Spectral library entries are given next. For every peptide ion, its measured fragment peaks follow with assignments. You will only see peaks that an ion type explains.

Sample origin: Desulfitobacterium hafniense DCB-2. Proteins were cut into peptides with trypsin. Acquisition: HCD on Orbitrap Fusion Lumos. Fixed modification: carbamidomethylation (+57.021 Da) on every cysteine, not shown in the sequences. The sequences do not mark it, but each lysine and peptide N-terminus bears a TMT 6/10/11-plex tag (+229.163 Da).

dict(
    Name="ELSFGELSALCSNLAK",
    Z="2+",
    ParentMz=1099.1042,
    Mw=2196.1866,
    ms2=[(133.04,0.036,"imm C(cam)"),(187.07,0.034,"internal GE"),(230.17,1.000,"whole tag"),(254.15,0.040,"internal LSA-H2O"),(272.16,0.035,"internal LSA"),(274.12,0.030,"internal LC"),(300.16,0.027,"internal GEL"),(331.22,0.372,"a1"),(334.14,0.053,"internal FGE"),(359.21,0.898,"b1"),(362.11,0.074,"internal CSN"),(376.28,0.549,"y1"),(421.17,0.029,"internal SFGE"),(444.30,0.182,"a2"),(447.32,0.407,"y2"),(472.30,0.493,"b2"),(475.20,0.053,"internal LCSN"),(531.34,0.130,"a3"),(541.32,0.123,"b3-H2O"),(559.33,0.535,"b3"),(560.40,0.191,"y3"),(657.42,0.034,"y4-NH3"),(674.44,0.130,"y4"),(678.41,0.195,"a4"),(688.39,0.086,"b4-H2O"),(706.40,0.250,"b4"),(761.48,0.225,"y5"),(763.42,0.324,"b5"),(864.47,0.314,"a6"),(874.46,0.034,"b6-H2O"),(892.47,0.854,"b6"),(921.51,0.251,"y6"),(977.55,0.095,"a7"),(1005.55,0.368,"b7"),(1034.59,0.155,"y7"),(1064.59,0.067,"a8"),(1074.57,0.183,"b8-H2O"),(1092.58,0.354,"b8"),(1105.63,0.134,"y8"),(1135.62,0.054,"a9"),(1145.61,0.201,"b9-H2O"),(1163.62,0.256,"b9"),(1192.66,0.168,"y9"),(1248.71,0.036,"a10"),(1276.70,0.143,"b10"),(1305.74,0.082,"y10"),(1408.74,0.031,"a11"),(1436.73,0.050,"b11"),(1491.81,0.074,"y12"),(1637.81,0.065,"b13"),(1725.91,0.029,"y14")]
)
P(correct): 99%

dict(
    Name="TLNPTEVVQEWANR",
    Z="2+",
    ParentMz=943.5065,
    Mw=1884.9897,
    ms2=[(158.09,0.071,"y1-NH3"),(159.09,0.205,"imm W"),(175.12,0.308,"y1"),(228.14,0.075,"internal LN"),(230.17,0.740,"whole tag"),(258.11,0.088,"internal QE"),(272.14,0.176,"y2-NH3"),(289.16,0.082,"y2"),(303.22,0.387,"a1"),(310.14,0.112,"internal PTE-H2O"),(328.15,0.171,"internal PTE"),(331.22,0.882,"b1"),(343.17,0.058,"y3-NH3"),(357.18,0.083,"internal VQE"),(360.20,0.084,"y3"),(416.31,0.191,"a2"),(426.29,0.074,"b2-H2O"),(427.22,0.177,"internal PTEV"),(444.30,0.510,"b2"),(526.29,0.081,"internal PTEVV"),(529.25,0.097,"y4-NH3"),(530.35,0.263,"a3"),(546.28,0.460,"y4"),(558.35,0.772,"b3"),(654.35,0.067,"internal PTEVVQ"),(675.32,0.093,"y5"),(756.45,0.103,"b5"),(803.38,0.129,"y6"),(857.50,0.110,"a6"),(885.49,0.552,"b6"),(902.45,0.203,"y7"),(934.99,0.081,"parent-NH3 2+"),(984.56,0.337,"b7"),(1001.52,0.330,"y8"),(1083.63,0.209,"b8"),(1130.56,0.172,"y9"),(1211.69,0.100,"b9"),(1231.61,0.138,"y10"),(1310.65,0.065,"y11-H2O"),(1311.64,0.096,"y11-NH3"),(1328.66,1.000,"y11"),(1340.73,0.118,"b10"),(1425.68,0.137,"y12-NH3"),(1442.71,0.385,"y12"),(1555.79,0.265,"y13")]
)
P(correct): 99%